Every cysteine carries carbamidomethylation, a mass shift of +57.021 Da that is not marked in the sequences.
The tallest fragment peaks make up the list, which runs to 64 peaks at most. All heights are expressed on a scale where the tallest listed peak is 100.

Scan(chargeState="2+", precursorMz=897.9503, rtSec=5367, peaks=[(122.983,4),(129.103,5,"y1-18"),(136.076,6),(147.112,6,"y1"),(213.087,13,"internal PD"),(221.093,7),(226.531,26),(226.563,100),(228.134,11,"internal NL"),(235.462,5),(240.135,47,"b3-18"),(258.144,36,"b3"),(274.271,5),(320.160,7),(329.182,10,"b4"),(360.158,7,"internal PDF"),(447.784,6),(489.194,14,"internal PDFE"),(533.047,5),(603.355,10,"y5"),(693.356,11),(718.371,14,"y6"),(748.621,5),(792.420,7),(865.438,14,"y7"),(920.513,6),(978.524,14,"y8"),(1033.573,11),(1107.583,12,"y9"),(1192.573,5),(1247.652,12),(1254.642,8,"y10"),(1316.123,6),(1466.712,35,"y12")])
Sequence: GSIAPDFELFDTNLQK - 99%
Mods: none
Calculated monoisotopic mass: 1793.8836 Da
Precursor mass error: +1.4 ppm
Intensity explained: 52%
Cleavages seen: 9 of 15
Probably co-isolated: YGVQVDVIQVNFGDIK/2 at m/z 897.48, with b2 221.093, b3 320.160, y6 693.356, y7 792.420, y9 1033.573

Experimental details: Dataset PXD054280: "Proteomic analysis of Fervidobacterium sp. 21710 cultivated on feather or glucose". The study asks which enzymes the thermophilic anaerobic bacterium Fervidobacterium sp. 21710 uses to degrade chicken feather keratin. Cells were grown with feather or glucose as sole carbon source, and both the cellular proteome and the exoproteome were analysed by label-free shotgun proteomics and compared between feather and glucose cultures. Recorded for this sample: organism: Fervidobacterium sp; strain: DSM 21710; genome: CP126500. The peptides result from digestion with trypsin. Acquired on Orbitrap Exploris 480.